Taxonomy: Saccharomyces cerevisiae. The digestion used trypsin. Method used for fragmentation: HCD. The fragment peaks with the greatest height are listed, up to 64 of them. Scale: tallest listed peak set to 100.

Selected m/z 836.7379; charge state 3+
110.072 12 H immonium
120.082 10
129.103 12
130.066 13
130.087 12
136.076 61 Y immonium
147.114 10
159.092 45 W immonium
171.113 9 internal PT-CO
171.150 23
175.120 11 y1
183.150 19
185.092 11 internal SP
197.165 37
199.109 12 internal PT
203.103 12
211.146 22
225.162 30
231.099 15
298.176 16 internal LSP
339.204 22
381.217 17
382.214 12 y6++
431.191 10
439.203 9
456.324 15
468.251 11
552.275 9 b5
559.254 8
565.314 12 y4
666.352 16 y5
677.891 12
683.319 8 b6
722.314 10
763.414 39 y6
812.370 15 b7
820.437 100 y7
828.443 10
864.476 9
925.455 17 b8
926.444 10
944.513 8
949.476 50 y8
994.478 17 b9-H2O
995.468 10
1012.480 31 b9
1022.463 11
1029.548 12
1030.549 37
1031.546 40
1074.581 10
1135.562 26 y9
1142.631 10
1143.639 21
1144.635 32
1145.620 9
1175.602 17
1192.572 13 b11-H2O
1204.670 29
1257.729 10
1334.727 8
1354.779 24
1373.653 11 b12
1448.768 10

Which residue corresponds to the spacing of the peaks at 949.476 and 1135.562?
Observed 186.086, residue mass 186.079, matched to tryptophan (W).

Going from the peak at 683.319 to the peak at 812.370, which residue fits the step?
gap=129.051; residue=glutamate (E); residue mass=129.043

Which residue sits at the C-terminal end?
It is arginine (R).

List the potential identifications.
* VDLSHMELSPTYWEGPTYQVR, very high, 99%

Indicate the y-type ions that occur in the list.
y1, y4, y5, y6, y7, y8 and y9.

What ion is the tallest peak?
The peak at m/z 820.437 belongs to y7, i.e. the last 7 residues (GPTYQVR), charge 1+.